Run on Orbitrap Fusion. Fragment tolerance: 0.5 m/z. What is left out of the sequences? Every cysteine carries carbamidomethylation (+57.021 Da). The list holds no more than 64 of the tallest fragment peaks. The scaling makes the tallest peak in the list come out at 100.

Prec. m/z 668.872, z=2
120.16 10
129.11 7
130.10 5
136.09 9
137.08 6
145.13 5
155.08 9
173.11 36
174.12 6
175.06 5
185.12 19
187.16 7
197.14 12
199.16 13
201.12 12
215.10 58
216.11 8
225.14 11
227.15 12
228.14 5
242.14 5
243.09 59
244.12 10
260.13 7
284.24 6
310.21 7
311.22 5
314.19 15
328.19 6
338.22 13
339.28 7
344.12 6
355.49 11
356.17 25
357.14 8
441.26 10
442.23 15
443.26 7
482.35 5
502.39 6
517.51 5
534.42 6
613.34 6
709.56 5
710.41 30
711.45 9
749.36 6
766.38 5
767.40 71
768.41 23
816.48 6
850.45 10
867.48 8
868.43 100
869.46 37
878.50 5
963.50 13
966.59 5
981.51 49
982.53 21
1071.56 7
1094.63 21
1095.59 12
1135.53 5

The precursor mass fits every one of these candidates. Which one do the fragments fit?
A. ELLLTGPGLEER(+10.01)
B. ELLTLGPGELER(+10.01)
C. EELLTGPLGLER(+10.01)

A, that is, ELLLTGPGLEER(+10.01). A count of matched b and y ions gives 12 for A, 10 for B and 2 for C.

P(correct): 0.99
Peak labels: 185.12 -> y1 | 215.10 -> a2 | 225.14 -> b2-H2O | 243.09 -> b2 | 314.19 -> y2 | 328.19 -> a3 | 338.22 -> b3-H2O | 356.17 -> b3 | 357.14 -> b3 13C | 441.26 -> a4 | 443.26 -> y3 | 613.34 -> y5 | 710.41 -> y6 | 711.45 -> y6 13C | 749.36 -> y7-H2O | 767.40 -> y7 | 768.41 -> y7 13C | 850.45 -> y8-H2O | 868.43 -> y8 | 869.46 -> y8 13C | 963.50 -> y9-H2O | 981.51 -> y9 | 982.53 -> y9 13C | 1094.63 -> y10 | 1095.59 -> y10 13C